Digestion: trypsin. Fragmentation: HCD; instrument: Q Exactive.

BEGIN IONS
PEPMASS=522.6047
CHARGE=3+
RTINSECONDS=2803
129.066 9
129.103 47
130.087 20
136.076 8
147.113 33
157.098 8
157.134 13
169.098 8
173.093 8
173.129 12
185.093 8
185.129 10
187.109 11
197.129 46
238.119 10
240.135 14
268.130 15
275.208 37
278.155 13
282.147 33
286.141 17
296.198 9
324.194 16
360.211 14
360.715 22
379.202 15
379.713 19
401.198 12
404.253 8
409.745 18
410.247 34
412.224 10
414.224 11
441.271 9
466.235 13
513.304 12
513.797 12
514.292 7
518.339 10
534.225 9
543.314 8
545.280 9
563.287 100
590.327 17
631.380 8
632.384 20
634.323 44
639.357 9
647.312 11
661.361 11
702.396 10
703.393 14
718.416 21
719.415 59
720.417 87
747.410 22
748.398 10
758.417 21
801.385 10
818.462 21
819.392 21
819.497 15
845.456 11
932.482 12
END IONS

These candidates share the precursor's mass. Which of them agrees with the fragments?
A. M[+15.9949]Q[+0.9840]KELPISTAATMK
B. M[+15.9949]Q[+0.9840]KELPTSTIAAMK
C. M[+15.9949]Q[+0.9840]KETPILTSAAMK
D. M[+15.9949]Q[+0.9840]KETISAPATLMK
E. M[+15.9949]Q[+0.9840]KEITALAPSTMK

Best fit: E
b and y ions matched: 5 for A, 4 for B, 3 for C, 3 for D and 12 for E.

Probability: 0.95
Peaks accounted for: 129.103 y_1-H2O; 130.087 y_1-NH3; 147.113 y_1; 268.130 internal-PST-H2O; 278.155 y_2; 282.147 y_5++; 286.141 internal-PST; 379.202 y_3; 401.198 b_7-H2O++; 466.235 y_4; 534.225 b_4; 545.280 y_5-H2O; 563.287 y_5; 634.323 y_6; 647.312 b_5; 747.410 y_7; 801.385 b_7-H2O; 819.392 b_7; 932.482 b_8